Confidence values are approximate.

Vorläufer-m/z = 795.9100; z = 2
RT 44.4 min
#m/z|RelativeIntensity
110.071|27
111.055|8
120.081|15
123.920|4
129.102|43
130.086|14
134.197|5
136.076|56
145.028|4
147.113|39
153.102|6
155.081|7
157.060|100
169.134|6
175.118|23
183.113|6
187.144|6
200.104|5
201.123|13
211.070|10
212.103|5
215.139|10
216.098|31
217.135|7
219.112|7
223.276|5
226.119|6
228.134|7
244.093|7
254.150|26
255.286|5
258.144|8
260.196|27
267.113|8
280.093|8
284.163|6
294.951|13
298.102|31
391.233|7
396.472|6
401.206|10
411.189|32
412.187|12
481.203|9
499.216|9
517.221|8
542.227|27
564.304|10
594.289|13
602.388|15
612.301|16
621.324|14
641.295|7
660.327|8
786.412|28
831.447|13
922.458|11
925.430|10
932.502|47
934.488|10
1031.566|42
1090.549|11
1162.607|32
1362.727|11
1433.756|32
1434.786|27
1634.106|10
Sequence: [+42.0106]-DASLMVTNDGATILK
ID confidence: firm, 99%
Modified residues: acetylation on the N-terminus | Calculated monoisotopic mass: 1589.7971 Da | Explained intensity: 39% | Protein: T-complex protein 1 subunit beta (CCT2, P78371) | Location: 58-72 | Organism: Homo sapiens
What each peak is: 129.102: y1-H2O | 130.086: y1-NH3 | 147.113: y1 | 211.070: b2-H2O | 244.093: internal DGA | 260.196: y2 | 298.102: b3-H2O | 411.189: b4-H2O | 542.227: b5-H2O | 602.388: y6 | 641.295: b6-H2O | 831.447: y8 | 932.502: y9 | 1031.566: y10 | 1162.607: y11 | 1362.727: y13 | 1433.756: y14

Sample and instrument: The sample under study is from Homo sapiens. The proteins underwent trypsin digestion. Fragmentation method: HCD.